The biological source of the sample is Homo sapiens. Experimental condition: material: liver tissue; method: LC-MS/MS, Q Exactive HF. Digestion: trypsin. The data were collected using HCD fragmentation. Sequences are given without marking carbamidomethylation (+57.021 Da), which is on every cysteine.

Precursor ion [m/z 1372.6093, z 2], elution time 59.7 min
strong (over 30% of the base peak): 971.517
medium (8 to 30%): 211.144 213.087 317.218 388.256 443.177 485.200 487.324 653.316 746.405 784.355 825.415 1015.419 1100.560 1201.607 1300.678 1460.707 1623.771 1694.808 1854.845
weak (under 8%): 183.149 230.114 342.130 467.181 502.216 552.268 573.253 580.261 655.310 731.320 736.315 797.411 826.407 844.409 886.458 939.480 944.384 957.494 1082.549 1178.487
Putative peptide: [Acetyl]-MTEEPLM[Oxidation]CAYCVTEPGAGSDVAGIK, 50%; else [Acetyl]-M[Oxidation]TEEPLMCAYCVTEPGAGSDVAGIK, 35%
The site of the modification is ambiguous.
Taxon: Homo sapiens
Fragment ions (top candidate):
* 971.517 = y11+
* 1201.607 = y13+
* 1460.707 = y15+
* 1623.771 = y16+
* 487.324 = y5+
* 388.256 = y4+
* 1300.678 = y14+
* 746.405 = y8+
* 1100.560 = y12+
* 211.144 = internal PL
* 1694.808 = y17+
* 1854.845 = y18+
* 317.218 = y3+
* 485.200 = internal PGAGSD
* 183.149 = internal PL-CO
* 1082.549 = y12-H2O+